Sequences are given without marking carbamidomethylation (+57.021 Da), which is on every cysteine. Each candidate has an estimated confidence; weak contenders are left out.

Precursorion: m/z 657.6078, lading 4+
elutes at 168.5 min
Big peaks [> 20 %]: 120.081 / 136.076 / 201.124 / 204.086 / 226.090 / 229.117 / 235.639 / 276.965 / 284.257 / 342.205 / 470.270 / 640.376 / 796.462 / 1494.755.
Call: DLLAGLPAPGVEVYCLYGVGLPTPR (prob. 90%)
Calculated mass: 2626.3829 Da; Matched intensity: 80%; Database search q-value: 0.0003; Protein match: Phosphatidylcholine-sterol acyltransferase (LCAT, P04180); Residues: 323-347; Taxon: Homo sapiens; Order not fixed by the main ion series: D1-L2, A4-E12, V13-Y17, G18-V19, G20-L21, P22-R25
Fragment assignments:
mz,ion
470.270,y4
235.639,y4(2+)
640.376,y6
796.462,y8
1494.755,y13
229.117,b2
342.205,b3
201.124,a2
136.076,Y immonium

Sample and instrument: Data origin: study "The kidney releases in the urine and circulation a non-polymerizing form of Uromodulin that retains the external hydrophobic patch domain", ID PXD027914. Species of origin: Homo sapiens. Experimental condition: material: urine; method: Orbitrap Exploris 480, FAIMS 3 compensation voltages, 180 min gradient. The digesting enzyme was trypsin. Fragmentation technique: HCD.